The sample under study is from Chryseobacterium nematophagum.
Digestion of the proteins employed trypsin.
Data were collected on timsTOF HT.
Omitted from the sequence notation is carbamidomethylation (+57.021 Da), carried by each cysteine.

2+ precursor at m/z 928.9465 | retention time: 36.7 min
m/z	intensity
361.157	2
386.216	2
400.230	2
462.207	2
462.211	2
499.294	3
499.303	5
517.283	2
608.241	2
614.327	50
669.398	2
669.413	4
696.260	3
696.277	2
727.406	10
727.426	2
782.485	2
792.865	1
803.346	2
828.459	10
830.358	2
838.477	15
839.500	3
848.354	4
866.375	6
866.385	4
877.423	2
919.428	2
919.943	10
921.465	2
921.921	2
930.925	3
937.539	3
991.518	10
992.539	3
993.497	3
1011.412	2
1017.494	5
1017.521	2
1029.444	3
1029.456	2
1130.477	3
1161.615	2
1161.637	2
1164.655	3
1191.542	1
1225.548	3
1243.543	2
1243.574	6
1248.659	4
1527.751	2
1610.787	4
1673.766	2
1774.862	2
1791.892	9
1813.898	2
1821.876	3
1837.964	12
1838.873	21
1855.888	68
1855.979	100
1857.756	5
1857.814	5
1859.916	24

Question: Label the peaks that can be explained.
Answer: 517.283 y_4 | 614.327 y_5 +P | 727.406 y_6 +L | 828.459 y_7 +T | 991.518 y_8 +Y | 1161.637 y_10 +GI | 1248.659 y_11 +S | 1610.787 y_14 +NTM(+15.99) | 361.157 b_3 +VM(+15.99)N | 462.207 b_4 +T | 696.277 b_6 +M(+15.99)S | 866.375 b_8 +GI | 1029.444 b_9 +Y | 1130.477 b_10 +T | 1243.574 b_11 +L | 848.354 b_8-H2O | 1011.412 b_9-H2O | 1225.548 b_11-H2O | 919.943 p-H2O^2

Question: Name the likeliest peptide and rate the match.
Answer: VM(+15.99)NTM(+15.99)SGIYTLPENVR - very high, 99%